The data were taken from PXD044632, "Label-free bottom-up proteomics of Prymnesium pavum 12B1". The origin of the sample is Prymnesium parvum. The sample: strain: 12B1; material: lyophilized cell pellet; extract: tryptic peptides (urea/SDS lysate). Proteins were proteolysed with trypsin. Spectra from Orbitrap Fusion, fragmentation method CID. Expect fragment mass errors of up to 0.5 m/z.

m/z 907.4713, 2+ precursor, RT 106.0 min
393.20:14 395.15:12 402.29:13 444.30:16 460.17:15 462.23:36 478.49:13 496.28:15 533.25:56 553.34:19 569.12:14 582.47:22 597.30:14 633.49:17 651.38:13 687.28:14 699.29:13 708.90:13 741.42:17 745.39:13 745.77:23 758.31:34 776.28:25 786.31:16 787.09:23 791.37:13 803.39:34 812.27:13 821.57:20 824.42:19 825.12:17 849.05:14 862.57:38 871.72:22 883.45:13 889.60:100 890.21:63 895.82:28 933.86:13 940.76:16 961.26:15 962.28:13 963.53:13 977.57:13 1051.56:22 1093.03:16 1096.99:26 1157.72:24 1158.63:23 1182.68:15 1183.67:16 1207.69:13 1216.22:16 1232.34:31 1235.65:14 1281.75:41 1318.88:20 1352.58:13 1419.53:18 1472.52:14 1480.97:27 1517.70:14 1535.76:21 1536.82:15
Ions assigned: 462.23 = y5, 533.25 = y6, 745.39 = y8, 1318.88 = y13, 395.15 = b4, 496.28 = b5, 597.30 = b6, 940.76 = b9, 1182.68 = b11, 1281.75 = b12, 1480.97 = b15, 444.30 = y5-H2O, 478.49 = b5-H2O, 821.57 = b8-H2O, 1051.56 = b10-H2O
Top candidate: (pyro)-QAVITTELTEIVAGAESV
Certainty: 0.99
Modifications: cyclisation to pyroglutamate on the N-terminus
Theoretical neutral mass: 1812.9357 Da
Precursor error: -4.2 ppm
Explained intensity: 25%
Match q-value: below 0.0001
Organism: Prymnesium parvum
Order not fixed by the main ion series: Q1-I4, E7-T9, G14-A15, E16-V18